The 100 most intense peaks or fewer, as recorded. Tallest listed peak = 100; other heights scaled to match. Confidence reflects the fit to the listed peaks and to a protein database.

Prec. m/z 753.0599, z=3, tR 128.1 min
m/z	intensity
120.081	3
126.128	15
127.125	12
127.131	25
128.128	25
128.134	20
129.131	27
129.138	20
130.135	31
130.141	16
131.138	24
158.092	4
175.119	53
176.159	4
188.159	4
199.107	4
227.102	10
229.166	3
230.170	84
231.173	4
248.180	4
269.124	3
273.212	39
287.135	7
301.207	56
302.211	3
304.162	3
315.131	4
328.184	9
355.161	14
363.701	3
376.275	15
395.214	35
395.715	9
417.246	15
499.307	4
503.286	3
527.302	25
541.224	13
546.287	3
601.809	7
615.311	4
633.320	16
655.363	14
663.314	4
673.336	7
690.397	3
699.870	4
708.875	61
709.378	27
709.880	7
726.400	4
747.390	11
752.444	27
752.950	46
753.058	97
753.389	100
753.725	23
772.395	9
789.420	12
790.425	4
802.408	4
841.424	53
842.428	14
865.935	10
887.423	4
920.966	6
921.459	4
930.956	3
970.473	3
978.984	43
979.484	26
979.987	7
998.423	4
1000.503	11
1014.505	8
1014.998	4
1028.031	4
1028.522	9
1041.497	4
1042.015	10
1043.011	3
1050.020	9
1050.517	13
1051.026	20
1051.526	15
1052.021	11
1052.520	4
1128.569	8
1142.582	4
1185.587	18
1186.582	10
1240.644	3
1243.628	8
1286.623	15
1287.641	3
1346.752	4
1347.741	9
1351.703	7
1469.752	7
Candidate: (tmt)-APEQADLTGGALDRSELER, 0.99
Modifications: a TMT 6/10/11-plex tag on the N-terminus
Chemical formula: C91[13C]4H158N27[15N]O35
Mass error: +1.3 ppm
Protein: Inactive rhomboid protein 1 (RHBDF1, Q96CC6)
Protein positions: 295-313
Protein's organism: Homo sapiens
Fragment ions:
175.12	y1
304.16	y2
417.25	y3
546.29	y4
633.32	y5
789.42	y6
395.21	y6 2+
601.81	y11 2+
708.88	y13 2+
865.94	y16 2+
978.98	y18 2+
301.21	b1
527.30	b3
655.36	b4
726.40	b5
841.42	b6
1240.64	b11
920.97	b16 2+
158.09	y1-NH3
287.14	y2-NH3
615.31	y5-H2O
772.40	y6-NH3
887.42	y7-NH3
1000.50	y8-NH3
1128.57	y10-NH3
1185.59	y11-NH3
1286.62	y12-NH3
699.87	y13-H2O 2+
970.47	y18-NH3 2+
273.21	a1
499.31	a3
747.39	prec-NH3 3+
753.06	prec 3+
199.11	int PE-CO
227.10	int PE
315.13	int QAD
355.16	int PEQ
541.22	int PEQAD
230.17	tag ion
126.13	reporter ion
127.13	reporter ion
127.13	reporter ion
128.13	reporter ion
128.13	reporter ion
129.13	reporter ion
129.14	reporter ion
130.14	reporter ion
130.14	reporter ion
131.14	reporter ion
231.17	tag ion isotope
302.21	b1 isotope
395.72	y6 2+ isotope
709.38	y13 2+ isotope
709.88	y13 2+ 2nd isotope
753.39	prec 3+ isotope
753.73	prec 3+ 2nd isotope
790.43	y6 isotope
842.43	b6 isotope
979.48	y18 2+ isotope
979.99	y18 2+ 2nd isotope
1186.58	y11-NH3 isotope

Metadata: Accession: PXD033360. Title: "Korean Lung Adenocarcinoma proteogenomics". The sample under study is from Homo sapiens. Proteins were cut into peptides with trypsin. Acquired on Q Exactive with HCD.